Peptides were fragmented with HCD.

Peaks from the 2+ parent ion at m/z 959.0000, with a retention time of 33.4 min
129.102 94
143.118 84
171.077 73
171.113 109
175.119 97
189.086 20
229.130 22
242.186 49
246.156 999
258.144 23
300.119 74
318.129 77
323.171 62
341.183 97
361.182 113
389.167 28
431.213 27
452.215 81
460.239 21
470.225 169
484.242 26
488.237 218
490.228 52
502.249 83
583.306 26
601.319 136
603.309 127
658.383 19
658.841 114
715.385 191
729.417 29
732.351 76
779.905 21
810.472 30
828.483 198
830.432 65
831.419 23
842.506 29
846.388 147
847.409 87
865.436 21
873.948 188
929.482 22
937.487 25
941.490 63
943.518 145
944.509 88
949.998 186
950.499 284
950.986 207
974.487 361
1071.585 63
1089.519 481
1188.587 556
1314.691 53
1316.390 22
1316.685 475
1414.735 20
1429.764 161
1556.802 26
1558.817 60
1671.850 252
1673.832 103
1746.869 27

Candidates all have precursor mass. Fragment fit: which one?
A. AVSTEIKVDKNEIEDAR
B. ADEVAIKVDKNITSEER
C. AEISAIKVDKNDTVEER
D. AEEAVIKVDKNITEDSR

Option: A; peptide: AVSTEIKVDKNEIEDAR. The b and y ion matches total 29 for A, 2 for B, 1 for C and 1 for D.

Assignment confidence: 0.99
Assignments: 143.118 = a(2)+, 171.077 = int. ST-H2O, 171.113 = b(2)+, 175.119 = y(1)+, 189.086 = int. ST, 229.130 = y(2)-NH3+, 242.186 = int. IK, 246.156 = y(2)+, 258.144 = b(3)+, 300.119 = int. STE-H2O, 318.129 = int. STE, 341.183 = b(4)-H2O+, 361.182 = y(3)+, 431.213 = int. STEI, 460.239 = a(5)+, 470.225 = b(5)-H2O+, 488.237 = b(5)+, 490.228 = y(4)+, 583.306 = b(6)-H2O+, 601.319 = b(6)+, 603.309 = y(5)+, 658.841 = y(11)++, 715.385 = y(12)++, 729.417 = b(7)+, 732.351 = y(6)+, 779.905 = y(13)++, 810.472 = b(8)-H2O+, 828.483 = b(8)+, 830.432 = y(14)++, 846.388 = y(7)+, 865.436 = y(15)-NH3++, 873.948 = y(15)++, 943.518 = b(9)+, 949.998 = precursor-H2O++, 950.499 = precursor-NH3++, 974.487 = y(8)+, 1089.519 = y(9)+, 1188.587 = y(10)+, 1314.691 = b(12)+, 1316.685 = y(11)+, 1429.764 = y(12)+, 1556.802 = b(14)+, 1558.817 = y(13)+, 1671.850 = b(15)+, 1746.869 = y(15)+